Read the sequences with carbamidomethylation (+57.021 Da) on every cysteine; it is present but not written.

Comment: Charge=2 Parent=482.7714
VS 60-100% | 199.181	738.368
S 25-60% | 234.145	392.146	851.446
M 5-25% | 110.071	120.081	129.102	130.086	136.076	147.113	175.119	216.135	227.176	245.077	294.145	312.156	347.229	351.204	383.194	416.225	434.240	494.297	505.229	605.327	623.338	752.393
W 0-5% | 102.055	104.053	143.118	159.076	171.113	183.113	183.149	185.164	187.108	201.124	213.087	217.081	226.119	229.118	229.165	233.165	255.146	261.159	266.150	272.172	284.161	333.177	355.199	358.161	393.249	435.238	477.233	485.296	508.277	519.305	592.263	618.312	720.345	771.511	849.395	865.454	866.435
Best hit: LIDEFLSK
Confidence: almost certain
Modified residues: none
Elemental formula: C45H73N9O14
Monoisotopic mass: 963.5277 Da
Share of listed intensity explained: 70%
Backbone bonds with an ion: 7 of 7
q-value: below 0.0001
Neutral mass: 963.528 Da
Order not shown by the fragments: none
Marked peaks:
imm. E 102.055
imm. F 120.081
y1-H2O 129.102
y1-NH3 130.086
y1 147.113
int. LS-H2O 183.113
a2 199.181
int. LS 201.124
y2-H2O 216.135
int. DE-CO 217.081
b2 227.176
int. ID 229.118
int. FL-CO 233.165
y2 234.145
int. DE 245.077
int. FL 261.159
y3 347.229
int. IDE 358.161
int. DEF 392.146
int. EFLS 477.233
y4 494.297
int. IDEF 505.229
y5-H2O 605.327
b5 618.312
y5 623.338
y6 738.368
y7 851.446

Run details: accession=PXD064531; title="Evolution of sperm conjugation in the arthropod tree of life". Sample details: organism: Cuerna striata; material: spermatostyles (pooled from several males); extract: SDS-PAGE gel slice, in-gel tryptic digest; fraction: gel slice 3. Cleavage enzyme: trypsin. MS used: Orbitrap Fusion Lumos.